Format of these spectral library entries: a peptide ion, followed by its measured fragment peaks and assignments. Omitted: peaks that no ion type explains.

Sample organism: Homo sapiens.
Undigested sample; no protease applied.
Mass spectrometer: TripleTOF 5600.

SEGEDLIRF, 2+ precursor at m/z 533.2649
849.45 [100] y7
189.08 [45] a2
217.08 [39] b2
663.38 [28] y5
322.19 [15] y2
548.35 [14] y4
435.27 [8] y3
1065.51 [8] precursor
302.10 [8] int GED
792.43 [8] y6
86.10 [4] imm(L/I)
274.10 [3] b3
415.18 [3] int GEDL
Probability correct: 99%